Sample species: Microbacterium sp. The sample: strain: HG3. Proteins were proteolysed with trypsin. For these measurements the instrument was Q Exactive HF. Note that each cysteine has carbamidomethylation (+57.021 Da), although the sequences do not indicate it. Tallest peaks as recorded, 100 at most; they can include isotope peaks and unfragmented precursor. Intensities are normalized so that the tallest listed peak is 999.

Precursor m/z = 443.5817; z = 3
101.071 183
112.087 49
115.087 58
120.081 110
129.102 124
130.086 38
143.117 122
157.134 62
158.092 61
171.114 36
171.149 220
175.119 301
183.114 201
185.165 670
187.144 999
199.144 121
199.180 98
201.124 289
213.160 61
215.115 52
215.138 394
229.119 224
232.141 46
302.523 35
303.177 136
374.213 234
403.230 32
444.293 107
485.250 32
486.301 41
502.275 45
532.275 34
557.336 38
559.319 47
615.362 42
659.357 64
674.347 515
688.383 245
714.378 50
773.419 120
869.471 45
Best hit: LDTIRDLQAAGR (99%)
Modifications: none | Elemental formula: C55H97N19O19 | Calculated mass: 1327.7208 Da | Precursor mass error: +1.8 ppm | Explained intensity: 28% | Backbone bonds with an ion: 7 of 11 | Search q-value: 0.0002
Peak annotations: 175.119 is y1 | 232.141 is y2 | 303.177 is y3 | 374.213 is y4 | 502.275 is y5 | 615.362 is y6 | 229.119 is b2 | 714.378 is b6 | 158.092 is y1-17 | 215.115 is y2-17 | 485.250 is y5-17 | 869.471 is y8-17 | 201.124 is a2 | 101.071 is imm. Q | 112.087 is imm. R-17